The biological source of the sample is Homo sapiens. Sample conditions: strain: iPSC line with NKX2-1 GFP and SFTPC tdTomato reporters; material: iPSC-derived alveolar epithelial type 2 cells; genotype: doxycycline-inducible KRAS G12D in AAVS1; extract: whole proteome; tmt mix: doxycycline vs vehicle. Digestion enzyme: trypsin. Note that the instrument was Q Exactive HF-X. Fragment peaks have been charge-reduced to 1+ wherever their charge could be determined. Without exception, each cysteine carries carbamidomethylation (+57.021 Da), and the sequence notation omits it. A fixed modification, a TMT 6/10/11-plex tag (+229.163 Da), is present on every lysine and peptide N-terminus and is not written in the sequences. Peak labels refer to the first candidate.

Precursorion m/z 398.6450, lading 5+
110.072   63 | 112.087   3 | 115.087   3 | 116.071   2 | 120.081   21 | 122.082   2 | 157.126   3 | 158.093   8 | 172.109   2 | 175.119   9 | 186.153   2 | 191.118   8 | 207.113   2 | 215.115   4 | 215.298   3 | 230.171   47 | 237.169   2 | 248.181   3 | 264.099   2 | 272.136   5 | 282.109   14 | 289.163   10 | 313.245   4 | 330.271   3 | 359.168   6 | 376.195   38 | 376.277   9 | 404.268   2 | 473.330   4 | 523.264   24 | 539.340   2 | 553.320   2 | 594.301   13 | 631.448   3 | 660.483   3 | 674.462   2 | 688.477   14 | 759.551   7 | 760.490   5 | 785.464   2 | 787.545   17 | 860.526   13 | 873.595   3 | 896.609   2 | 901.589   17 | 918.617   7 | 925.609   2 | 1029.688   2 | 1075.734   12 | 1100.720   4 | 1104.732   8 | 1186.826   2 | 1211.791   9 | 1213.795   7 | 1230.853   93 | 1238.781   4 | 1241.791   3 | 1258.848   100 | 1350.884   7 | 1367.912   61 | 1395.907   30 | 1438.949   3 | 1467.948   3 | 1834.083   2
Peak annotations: 175.12 (y1), 289.16 (y3), 376.20 (y4), 523.26 (y5), 594.30 (y6), 688.48 (b2), 787.55 (b3), 901.59 (b4), 1258.85 (b5), 1395.91 (b6), 158.09 (y1-NH3), 215.12 (y2-NH3), 272.14 (y3-NH3), 359.17 (y4-NH3), 660.48 (a2), 759.55 (a3), 873.60 (a4), 1230.85 (a5), 1367.91 (a6), 110.07 (imm(H)), 112.09 (imm(R-NH3)), 120.08 (imm(F)), 230.17 (cleaved tag)
Leading candidate: TKVNKHAFSGGR (0.99)
Modified residues: only the fixed ones
Molecular formula: C80[13C]12H152N23[15N]3O22
Calculated monoisotopic mass: 1988.1888 Da
Error: -0.1 ppm
Bonds covered: 9 of 11
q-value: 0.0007
Source protein: Tryptophan--tRNA ligase, cytoplasmic (WARS1, P23381)
Position in protein: 370-381
Species: Homo sapiens
Precursor neutral mass: 1988.189 Da
Order not fixed by the main ion series: T1-K2